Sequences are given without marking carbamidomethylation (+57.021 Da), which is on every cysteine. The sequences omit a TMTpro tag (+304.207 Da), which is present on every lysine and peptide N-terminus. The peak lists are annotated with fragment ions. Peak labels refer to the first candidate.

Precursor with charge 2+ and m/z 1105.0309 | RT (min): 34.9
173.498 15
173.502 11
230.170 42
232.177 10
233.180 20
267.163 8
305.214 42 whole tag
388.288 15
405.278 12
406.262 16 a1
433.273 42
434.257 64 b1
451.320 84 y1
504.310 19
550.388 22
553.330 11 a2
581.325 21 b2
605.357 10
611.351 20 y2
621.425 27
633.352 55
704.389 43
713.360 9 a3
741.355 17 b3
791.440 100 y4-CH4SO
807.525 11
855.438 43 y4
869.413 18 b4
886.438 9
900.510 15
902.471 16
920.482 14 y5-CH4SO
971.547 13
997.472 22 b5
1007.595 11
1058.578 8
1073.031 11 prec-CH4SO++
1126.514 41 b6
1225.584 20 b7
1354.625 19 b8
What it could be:
1. EFCQQEVEPM[Oxidation]CK - 0.99
Elemental formula: C81[13C]14H151N19[15N]4O30S3 | Calculated mass: 2208.0510 Da | Bonds covered: 10 of 11 | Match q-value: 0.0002

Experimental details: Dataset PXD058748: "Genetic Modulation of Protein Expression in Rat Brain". Species of origin: Rattus norvegicus. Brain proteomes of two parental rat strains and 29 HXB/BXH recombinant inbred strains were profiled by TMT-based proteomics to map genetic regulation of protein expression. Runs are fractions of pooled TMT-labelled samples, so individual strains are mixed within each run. Recorded for this sample: material: whole brain. The sample was digested using trypsin. The mass spectrometer used was Orbitrap Fusion, with HCD as the fragmentation method.